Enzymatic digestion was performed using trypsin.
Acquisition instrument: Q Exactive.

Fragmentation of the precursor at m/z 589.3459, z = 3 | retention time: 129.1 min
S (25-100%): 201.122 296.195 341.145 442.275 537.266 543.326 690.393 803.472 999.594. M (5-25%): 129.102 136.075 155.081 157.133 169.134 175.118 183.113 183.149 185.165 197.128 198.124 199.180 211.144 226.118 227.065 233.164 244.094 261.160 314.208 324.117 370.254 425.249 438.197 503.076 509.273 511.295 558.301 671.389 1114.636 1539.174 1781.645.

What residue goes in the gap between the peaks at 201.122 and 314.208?
The gap equals 113.086 and corresponds to leucine or isoleucine (L/I), which has a residue mass of 113.084.

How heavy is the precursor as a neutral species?
1765.016 Da [(m/z − 1.00728) × 3].

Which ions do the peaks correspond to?
175.12 = y1, 442.28 = y4, 543.33 = y5, 690.39 = y6, 803.47 = y7, 999.59 = y9, 1114.64 = y10, 201.12 = b2, 314.21 = b3, 425.25 = y4-17, 183.11 = b2-18, 296.20 = b3-18, 155.08 = int(GP), 169.13 = int(PV-28), 183.15 = int(IP-28), 197.13 = int(PV), 198.12 = int(PQ-28), 211.14 = int(IP), 226.12 = int(PQ), 233.16 = int(LF-28), 244.09 = int(QD), 261.16 = int(LF), 341.15 = int(PQD), 438.20 = int(PQDP), 537.27 = int(PQDPV)

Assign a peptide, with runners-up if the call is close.
1) ISIIPQDPVLFTGPLR: 0.99

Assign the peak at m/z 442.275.
It is y4 at m/z 442.275: the last 4 residues (GPLR), charge 1+.

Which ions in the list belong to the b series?
b2 and b3.

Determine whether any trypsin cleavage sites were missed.
None.